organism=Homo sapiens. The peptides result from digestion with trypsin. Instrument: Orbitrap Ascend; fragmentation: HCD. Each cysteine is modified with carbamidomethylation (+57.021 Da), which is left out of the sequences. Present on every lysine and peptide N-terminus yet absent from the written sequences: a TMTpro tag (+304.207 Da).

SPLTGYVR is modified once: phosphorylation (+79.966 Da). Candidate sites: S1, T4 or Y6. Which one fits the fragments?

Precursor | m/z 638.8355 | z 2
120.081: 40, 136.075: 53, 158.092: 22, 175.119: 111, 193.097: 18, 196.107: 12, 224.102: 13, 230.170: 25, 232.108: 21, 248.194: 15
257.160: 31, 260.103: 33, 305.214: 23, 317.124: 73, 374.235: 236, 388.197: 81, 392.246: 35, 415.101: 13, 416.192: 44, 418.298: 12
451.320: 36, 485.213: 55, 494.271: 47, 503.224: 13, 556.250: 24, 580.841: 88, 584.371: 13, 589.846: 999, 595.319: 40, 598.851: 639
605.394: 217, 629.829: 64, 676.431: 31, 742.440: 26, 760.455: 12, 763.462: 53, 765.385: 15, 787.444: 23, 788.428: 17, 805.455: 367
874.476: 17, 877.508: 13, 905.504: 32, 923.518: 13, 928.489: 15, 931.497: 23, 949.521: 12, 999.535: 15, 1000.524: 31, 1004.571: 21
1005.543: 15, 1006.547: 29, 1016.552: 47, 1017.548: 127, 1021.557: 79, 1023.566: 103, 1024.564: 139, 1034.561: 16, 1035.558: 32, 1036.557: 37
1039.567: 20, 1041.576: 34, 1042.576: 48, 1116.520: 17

It sits on S1: S[Phospho]PLTGYVR. Supporting ion data: y5 at 595.319 and y7 at 805.455. Fit: S1, not T4. Placement on S1 fits y4 at 494.271, y5 at 595.319 and y7 at 805.455; placement on Y6 does not.

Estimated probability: 0.99
Labelled peaks: 175.119 = y1 +R, 494.271 = y4 +GYV, 595.319 = y5 +T, 805.455 = y7 +PL, 158.092 = y1-17, 257.160 = y2-17, 787.444 = y7-18, 788.428 = y7-17, 584.371 = b3-98, 765.385 = b4-18, 742.440 = b5-98, 905.504 = b6-98, 1004.571 = b7-98, 589.846 = precursor-98^2, 629.829 = precursor-18^2, 136.075 = immonium Y, 305.214 = whole tag